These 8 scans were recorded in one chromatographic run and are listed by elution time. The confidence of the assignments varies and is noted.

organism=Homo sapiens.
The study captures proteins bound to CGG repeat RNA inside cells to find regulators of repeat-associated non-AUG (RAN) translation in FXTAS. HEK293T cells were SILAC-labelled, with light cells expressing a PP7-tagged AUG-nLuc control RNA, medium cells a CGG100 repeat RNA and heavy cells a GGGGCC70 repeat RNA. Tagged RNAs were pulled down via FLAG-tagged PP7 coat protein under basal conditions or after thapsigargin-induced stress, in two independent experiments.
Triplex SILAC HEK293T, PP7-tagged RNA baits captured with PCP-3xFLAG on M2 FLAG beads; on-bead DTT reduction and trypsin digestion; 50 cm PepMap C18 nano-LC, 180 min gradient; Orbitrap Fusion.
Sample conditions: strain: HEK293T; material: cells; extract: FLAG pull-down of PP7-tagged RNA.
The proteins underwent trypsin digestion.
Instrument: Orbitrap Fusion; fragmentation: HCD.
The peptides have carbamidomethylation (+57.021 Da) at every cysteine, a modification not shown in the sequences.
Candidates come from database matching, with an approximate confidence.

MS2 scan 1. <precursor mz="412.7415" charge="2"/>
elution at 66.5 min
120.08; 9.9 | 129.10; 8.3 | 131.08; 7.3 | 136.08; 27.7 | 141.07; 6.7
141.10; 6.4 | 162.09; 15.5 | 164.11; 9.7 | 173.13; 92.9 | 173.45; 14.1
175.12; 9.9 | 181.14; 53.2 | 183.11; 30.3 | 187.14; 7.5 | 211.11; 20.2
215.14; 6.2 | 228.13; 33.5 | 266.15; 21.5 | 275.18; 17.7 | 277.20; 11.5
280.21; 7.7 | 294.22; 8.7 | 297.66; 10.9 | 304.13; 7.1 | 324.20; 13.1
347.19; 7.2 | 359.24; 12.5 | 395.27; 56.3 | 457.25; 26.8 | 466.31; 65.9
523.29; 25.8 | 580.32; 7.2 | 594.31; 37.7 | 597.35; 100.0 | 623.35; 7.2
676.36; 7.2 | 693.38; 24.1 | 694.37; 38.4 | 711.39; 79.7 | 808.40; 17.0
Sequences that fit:
- LNMATLR[Label:13C(6)] [very high]
Peak identities:
120.08; 9.9 [?] | 129.10; 8.3 [?] | 131.08; 7.3 [?] | 136.08; 27.7 [?] | 141.07; 6.7 [?]
141.10; 6.4 [?] | 162.09; 15.5 [?] | 164.11; 9.7 [y1-NH3] | 173.13; 92.9 [?] | 173.45; 14.1 [?]
175.12; 9.9 [?] | 181.14; 53.2 [y1] | 183.11; 30.3 [?] | 187.14; 7.5 [int(TL-CO)] | 211.11; 20.2 [b2-NH3]
215.14; 6.2 [int(TL)] | 228.13; 33.5 [b2] | 266.15; 21.5 [?] | 275.18; 17.7 [?] | 277.20; 11.5 [y2-NH3]
280.21; 7.7 [?] | 294.22; 8.7 [y2] | 297.66; 10.9 [?] | 304.13; 7.1 [int(MAT)] | 324.20; 13.1 [?]
347.19; 7.2 [y6-H2O 2+] | 359.24; 12.5 [?] | 395.27; 56.3 [y3] | 457.25; 26.8 [?] | 466.31; 65.9 [y4]
523.29; 25.8 [?] | 580.32; 7.2 [y5-NH3] | 594.31; 37.7 [?] | 597.35; 100.0 [y5] | 623.35; 7.2 [?]
676.36; 7.2 [?] | 693.38; 24.1 [y6-H2O] | 694.37; 38.4 [y6-NH3] | 711.39; 79.7 [y6] | 808.40; 17.0 [?]

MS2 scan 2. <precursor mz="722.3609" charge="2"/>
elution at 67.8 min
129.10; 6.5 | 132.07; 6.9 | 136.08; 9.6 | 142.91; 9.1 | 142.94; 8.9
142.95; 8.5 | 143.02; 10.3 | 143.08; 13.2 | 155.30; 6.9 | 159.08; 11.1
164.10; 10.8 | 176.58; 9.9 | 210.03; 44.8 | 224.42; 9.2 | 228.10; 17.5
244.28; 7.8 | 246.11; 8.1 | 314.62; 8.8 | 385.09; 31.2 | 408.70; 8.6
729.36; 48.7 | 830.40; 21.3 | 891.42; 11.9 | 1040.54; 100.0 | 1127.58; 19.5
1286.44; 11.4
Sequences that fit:
- SASASPLTPCSVTR[Label:13C(6)15N(4)] [high]
Peak identities:
129.10; 6.5 [?] | 132.07; 6.9 [?] | 136.08; 9.6 [?] | 142.91; 9.1 [?] | 142.94; 8.9 [?]
142.95; 8.5 [?] | 143.02; 10.3 [?] | 143.08; 13.2 [?] | 155.30; 6.9 [?] | 159.08; 11.1 [b2]
164.10; 10.8 [?] | 176.58; 9.9 [?] | 210.03; 44.8 [?] | 224.42; 9.2 [?] | 228.10; 17.5 [b3-H2O]
244.28; 7.8 [?] | 246.11; 8.1 [b3] | 314.62; 8.8 [?] | 385.09; 31.2 [?] | 408.70; 8.6 [?]
729.36; 48.7 [y6] | 830.40; 21.3 [?] | 891.42; 11.9 [?] | 1040.54; 100.0 [y9] | 1127.58; 19.5 [y10]
1286.44; 11.4 [?]

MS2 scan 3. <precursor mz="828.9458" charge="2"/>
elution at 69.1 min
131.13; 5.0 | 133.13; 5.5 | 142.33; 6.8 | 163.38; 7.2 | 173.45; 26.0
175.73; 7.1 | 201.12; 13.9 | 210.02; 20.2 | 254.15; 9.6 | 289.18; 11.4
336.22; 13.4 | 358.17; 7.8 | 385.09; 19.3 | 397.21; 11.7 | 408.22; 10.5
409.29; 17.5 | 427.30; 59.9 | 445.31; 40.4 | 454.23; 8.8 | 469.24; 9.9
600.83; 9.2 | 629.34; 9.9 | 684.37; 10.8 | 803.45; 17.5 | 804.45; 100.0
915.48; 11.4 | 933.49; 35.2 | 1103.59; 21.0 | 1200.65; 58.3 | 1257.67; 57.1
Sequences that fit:
- VTAQGPGLEPSGNIANK[Label:2H(4)] [high]
Peak identities:
131.13; 5.0 [?] | 133.13; 5.5 [y1-H2O] | 142.33; 6.8 [?] | 163.38; 7.2 [?] | 173.45; 26.0 [?]
175.73; 7.1 [?] | 201.12; 13.9 [b2] | 210.02; 20.2 [?] | 254.15; 9.6 [b3-H2O] | 289.18; 11.4 [?]
336.22; 13.4 [y3] | 358.17; 7.8 [int(TAQG)] | 385.09; 19.3 [?] | 397.21; 11.7 [int(PGLE)] | 408.22; 10.5 [?]
409.29; 17.5 [?] | 427.30; 59.9 [?] | 445.31; 40.4 [?] | 454.23; 8.8 [?] | 469.24; 9.9 [int(PSGNI)]
600.83; 9.2 [y12 2+] | 629.34; 9.9 [y13 2+] | 684.37; 10.8 [y14-H2O 2+] | 803.45; 17.5 [?] | 804.45; 100.0 [y8]
915.48; 11.4 [y9-H2O] | 933.49; 35.2 [y9] | 1103.59; 21.0 [y11] | 1200.65; 58.3 [y12] | 1257.67; 57.1 [y13]

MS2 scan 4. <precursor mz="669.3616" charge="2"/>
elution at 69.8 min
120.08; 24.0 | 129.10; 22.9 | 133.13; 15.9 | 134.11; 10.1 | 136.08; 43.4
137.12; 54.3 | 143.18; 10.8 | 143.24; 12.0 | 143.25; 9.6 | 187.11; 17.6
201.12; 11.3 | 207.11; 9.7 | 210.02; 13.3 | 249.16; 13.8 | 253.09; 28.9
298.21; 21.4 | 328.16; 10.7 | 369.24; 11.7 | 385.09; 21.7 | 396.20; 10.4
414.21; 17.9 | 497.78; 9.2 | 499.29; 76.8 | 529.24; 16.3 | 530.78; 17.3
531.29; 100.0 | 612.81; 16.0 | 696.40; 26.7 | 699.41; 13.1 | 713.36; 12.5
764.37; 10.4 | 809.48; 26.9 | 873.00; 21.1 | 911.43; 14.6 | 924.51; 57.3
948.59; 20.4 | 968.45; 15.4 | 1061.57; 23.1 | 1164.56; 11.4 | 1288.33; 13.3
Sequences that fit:
- LYHDIAQQAFK[Label:2H(4)] [very high]
Peak identities:
120.08; 24.0 [imm. F] | 129.10; 22.9 [?] | 133.13; 15.9 [y1-H2O] | 134.11; 10.1 [y1-NH3] | 136.08; 43.4 [imm. Y]
137.12; 54.3 [?] | 143.18; 10.8 [?] | 143.24; 12.0 [?] | 143.25; 9.6 [?] | 187.11; 17.6 [?]
201.12; 11.3 [?] | 207.11; 9.7 [?] | 210.02; 13.3 [?] | 249.16; 13.8 [a2] | 253.09; 28.9 [int(HD)]
298.21; 21.4 [y2] | 328.16; 10.7 [int(AQQ)] | 369.24; 11.7 [y3] | 385.09; 21.7 [?] | 396.20; 10.4 [b3-H2O]
414.21; 17.9 [b3] | 497.78; 9.2 [?] | 499.29; 76.8 [?] | 529.24; 16.3 [b4] | 530.78; 17.3 [?]
531.29; 100.0 [y9 2+] | 612.81; 16.0 [y10 2+] | 696.40; 26.7 [y6] | 699.41; 13.1 [?] | 713.36; 12.5 [b6]
764.37; 10.4 [?] | 809.48; 26.9 [y7] | 873.00; 21.1 [?] | 911.43; 14.6 [?] | 924.51; 57.3 [y8]
948.59; 20.4 [?] | 968.45; 15.4 [?] | 1061.57; 23.1 [y9] | 1164.56; 11.4 [?] | 1288.33; 13.3 [?]

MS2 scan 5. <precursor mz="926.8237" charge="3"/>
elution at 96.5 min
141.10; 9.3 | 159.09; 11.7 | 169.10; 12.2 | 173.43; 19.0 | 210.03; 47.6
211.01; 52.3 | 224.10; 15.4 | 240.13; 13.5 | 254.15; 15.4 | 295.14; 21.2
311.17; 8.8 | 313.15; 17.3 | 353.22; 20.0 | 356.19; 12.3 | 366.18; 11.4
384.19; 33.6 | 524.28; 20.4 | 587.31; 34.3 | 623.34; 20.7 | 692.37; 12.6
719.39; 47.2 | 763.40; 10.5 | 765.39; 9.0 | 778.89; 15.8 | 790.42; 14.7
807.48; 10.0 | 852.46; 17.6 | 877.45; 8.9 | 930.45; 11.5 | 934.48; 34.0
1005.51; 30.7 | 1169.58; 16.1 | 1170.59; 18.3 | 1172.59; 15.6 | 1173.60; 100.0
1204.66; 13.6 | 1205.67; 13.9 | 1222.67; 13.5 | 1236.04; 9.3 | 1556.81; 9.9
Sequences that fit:
- LASVPAGGAVAVSAAPGSAAPAAGSAPAAAEEK[Label:2H(4)] [low]
Peak identities:
141.10; 9.3 [int(PA-CO)] | 159.09; 11.7 [?] | 169.10; 12.2 [int(PA)] | 173.43; 19.0 [?] | 210.03; 47.6 [?]
211.01; 52.3 [?] | 224.10; 15.4 [?] | 240.13; 13.5 [?] | 254.15; 15.4 [b3-H2O] | 295.14; 21.2 [?]
311.17; 8.8 [?] | 313.15; 17.3 [int(APGS)] | 353.22; 20.0 [b4-H2O] | 356.19; 12.3 [?] | 366.18; 11.4 [?]
384.19; 33.6 [int(PGSAA)] | 524.28; 20.4 [?] | 587.31; 34.3 [y13 2+] | 623.34; 20.7 [?] | 692.37; 12.6 [?]
719.39; 47.2 [y7] | 763.40; 10.5 [?] | 765.39; 9.0 [?] | 778.89; 15.8 [y18 2+] | 790.42; 14.7 [y8]
807.48; 10.0 [?] | 852.46; 17.6 [?] | 877.45; 8.9 [y9] | 930.45; 11.5 [?] | 934.48; 34.0 [y10]
1005.51; 30.7 [y11] | 1169.58; 16.1 [?] | 1170.59; 18.3 [?] | 1172.59; 15.6 [?] | 1173.60; 100.0 [y13]
1204.66; 13.6 [b15-H2O] | 1205.67; 13.9 [?] | 1222.67; 13.5 [b15] | 1236.04; 9.3 [?] | 1556.81; 9.9 [?]

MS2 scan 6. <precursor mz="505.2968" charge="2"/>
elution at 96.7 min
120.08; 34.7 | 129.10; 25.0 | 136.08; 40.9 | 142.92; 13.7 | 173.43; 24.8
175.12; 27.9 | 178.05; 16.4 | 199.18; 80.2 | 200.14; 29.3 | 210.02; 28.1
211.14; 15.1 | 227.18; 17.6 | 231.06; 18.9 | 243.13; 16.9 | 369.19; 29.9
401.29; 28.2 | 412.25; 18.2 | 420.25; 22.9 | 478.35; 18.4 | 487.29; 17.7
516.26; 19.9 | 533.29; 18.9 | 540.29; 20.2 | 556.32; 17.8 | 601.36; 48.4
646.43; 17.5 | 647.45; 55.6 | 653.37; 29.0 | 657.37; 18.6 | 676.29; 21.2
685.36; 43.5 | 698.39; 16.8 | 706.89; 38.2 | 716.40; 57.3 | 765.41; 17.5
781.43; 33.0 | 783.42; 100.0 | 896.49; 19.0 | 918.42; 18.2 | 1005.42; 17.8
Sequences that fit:
- LIEIENFK[Label:2H(4)] [very low]
Peak identities:
120.08; 34.7 [imm. F] | 129.10; 25.0 [?] | 136.08; 40.9 [?] | 142.92; 13.7 [?] | 173.43; 24.8 [?]
175.12; 27.9 [?] | 178.05; 16.4 [?] | 199.18; 80.2 [a2] | 200.14; 29.3 [?] | 210.02; 28.1 [?]
211.14; 15.1 [?] | 227.18; 17.6 [b2] | 231.06; 18.9 [?] | 243.13; 16.9 [?] | 369.19; 29.9 [?]
401.29; 28.2 [?] | 412.25; 18.2 [y3] | 420.25; 22.9 [?] | 478.35; 18.4 [?] | 487.29; 17.7 [?]
516.26; 19.9 [?] | 533.29; 18.9 [?] | 540.29; 20.2 [?] | 556.32; 17.8 [?] | 601.36; 48.4 [?]
646.43; 17.5 [?] | 647.45; 55.6 [?] | 653.37; 29.0 [?] | 657.37; 18.6 [?] | 676.29; 21.2 [?]
685.36; 43.5 [?] | 698.39; 16.8 [?] | 706.89; 38.2 [?] | 716.40; 57.3 [?] | 765.41; 17.5 [y6-H2O]
781.43; 33.0 [?] | 783.42; 100.0 [y6] | 896.49; 19.0 [y7] | 918.42; 18.2 [?] | 1005.42; 17.8 [?]

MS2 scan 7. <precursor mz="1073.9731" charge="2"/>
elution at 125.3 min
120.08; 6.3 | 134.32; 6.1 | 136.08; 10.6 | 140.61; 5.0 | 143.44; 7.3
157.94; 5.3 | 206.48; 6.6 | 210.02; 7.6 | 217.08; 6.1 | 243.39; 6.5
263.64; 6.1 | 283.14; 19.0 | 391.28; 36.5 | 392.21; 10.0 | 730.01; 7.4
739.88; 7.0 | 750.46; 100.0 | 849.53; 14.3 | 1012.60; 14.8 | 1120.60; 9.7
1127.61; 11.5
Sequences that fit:
- SEAEDEDDEDYVPYVPLR[Label:13C(6)] [high]
Peak identities:
120.08; 6.3 [?] | 134.32; 6.1 [?] | 136.08; 10.6 [imm. Y] | 140.61; 5.0 [?] | 143.44; 7.3 [?]
157.94; 5.3 [?] | 206.48; 6.6 [?] | 210.02; 7.6 [?] | 217.08; 6.1 [b2] | 243.39; 6.5 [?]
263.64; 6.1 [?] | 283.14; 19.0 [?] | 391.28; 36.5 [y3] | 392.21; 10.0 [?] | 730.01; 7.4 [?]
739.88; 7.0 [?] | 750.46; 100.0 [y6] | 849.53; 14.3 [y7] | 1012.60; 14.8 [y8] | 1120.60; 9.7 [?]
1127.61; 11.5 [y9]

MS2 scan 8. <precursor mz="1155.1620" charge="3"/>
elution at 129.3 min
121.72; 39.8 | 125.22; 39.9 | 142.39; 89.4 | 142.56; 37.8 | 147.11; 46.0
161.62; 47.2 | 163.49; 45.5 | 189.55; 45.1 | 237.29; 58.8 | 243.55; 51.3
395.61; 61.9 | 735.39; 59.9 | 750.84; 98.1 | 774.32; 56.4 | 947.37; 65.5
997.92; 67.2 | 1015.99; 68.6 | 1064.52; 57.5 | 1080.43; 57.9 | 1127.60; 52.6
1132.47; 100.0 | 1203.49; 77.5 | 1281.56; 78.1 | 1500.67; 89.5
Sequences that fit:
- TEDSIR[Label:13C(6)]DYEDGMEVDTTPTVAGQFEDADVDH [low]
Peak identities:
121.72; 39.8 [?] | 125.22; 39.9 [?] | 142.39; 89.4 [?] | 142.56; 37.8 [?] | 147.11; 46.0 [?]
161.62; 47.2 [?] | 163.49; 45.5 [?] | 189.55; 45.1 [?] | 237.29; 58.8 [?] | 243.55; 51.3 [?]
395.61; 61.9 [?] | 735.39; 59.9 [?] | 750.84; 98.1 [y14 2+] | 774.32; 56.4 [b13 2+] | 947.37; 65.5 [y8]
997.92; 67.2 [?] | 1015.99; 68.6 [?] | 1064.52; 57.5 [?] | 1080.43; 57.9 [?] | 1127.60; 52.6 [?]
1132.47; 100.0 [y10] | 1203.49; 77.5 [y11] | 1281.56; 78.1 [?] | 1500.67; 89.5 [y14]